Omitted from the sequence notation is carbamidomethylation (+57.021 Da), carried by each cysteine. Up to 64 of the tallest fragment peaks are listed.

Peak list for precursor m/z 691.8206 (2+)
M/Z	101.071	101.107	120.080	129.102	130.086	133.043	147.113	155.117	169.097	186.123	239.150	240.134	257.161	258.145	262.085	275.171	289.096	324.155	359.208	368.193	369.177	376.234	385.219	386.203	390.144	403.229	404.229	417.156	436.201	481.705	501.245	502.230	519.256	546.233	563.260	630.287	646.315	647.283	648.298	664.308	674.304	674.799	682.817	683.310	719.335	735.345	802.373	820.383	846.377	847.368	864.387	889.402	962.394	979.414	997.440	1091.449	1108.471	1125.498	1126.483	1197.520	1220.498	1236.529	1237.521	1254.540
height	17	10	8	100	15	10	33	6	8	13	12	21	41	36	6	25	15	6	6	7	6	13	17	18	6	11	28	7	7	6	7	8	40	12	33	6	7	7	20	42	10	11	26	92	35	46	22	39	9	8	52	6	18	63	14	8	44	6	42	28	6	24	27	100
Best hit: KGAFDEATCQQK - 0.99
Precursor error: -2.1 ppm
Bond coverage: 11 of 11
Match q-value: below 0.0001
From protein: Small ribosomal subunit protein bS16 (rpsP, A0A2A6ECG5)
Location: 91-102
Taxon: Prevotella intermedia
Annotation: y(1)+ +K (147.113), y(2)+ +Q (275.171), y(3)+ +Q (403.229), y(4)+ +C (563.260), y(5)+ +T (664.308), y(6)+ +A (735.345), y(7)+ +E (864.387), y(8)+ +D (979.414), y(9)+ +F (1126.483), y(10)+ +A (1197.520), y(11)+ +G (1254.540), b(2)+ +KG (186.123), b(3)+ +A (257.161), b(4)+ +F (404.229), b(5)+ +D (519.256), b(6)+ +E (648.298), b(7)+ +A (719.335), b(8)+ +T (820.383), b(10)+ +CQ (1108.471), b(11)+ +Q (1236.529), y(1)-H2O+ (129.102), y(1)-NH3+ (130.086), y(2)-NH3+ (258.145), y(3)-H2O+ (385.219), y(3)-NH3+ (386.203), y(4)-NH3+ (546.233), y(5)-NH3+ (647.283), y(7)-H2O+ (846.377), y(7)-NH3+ (847.368), y(11)-NH3+ (1237.521), b(2)-NH3+ (169.097), b(3)-H2O+ (239.150), b(3)-NH3+ (240.134), b(5)-H2O+ (501.245), b(5)-NH3+ (502.230), b(6)-H2O+ (630.287), b(8)-H2O+ (802.373), b(9)-H2O+ (962.394), b(9)-H2O++ (481.705), b(10)-NH3+ (1091.449), a(1)+ (101.107), a(4)+ (376.234), parent-H2O++ (682.817), parent-NH3++ (683.310), int TC (262.085), int CQ (289.096), int TCQ (390.144), int CQQ (417.156), Imm-Q (101.071), Imm-F (120.080), Imm-C(cam) (133.043)

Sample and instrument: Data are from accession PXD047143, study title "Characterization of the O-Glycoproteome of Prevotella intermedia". Sample species: Prevotella intermedia ATCC 25611 = DSM 20706. Recorded for this sample: strain: ATCC 25611. For digestion, trypsin was used. MS instrument: Orbitrap Fusion Lumos.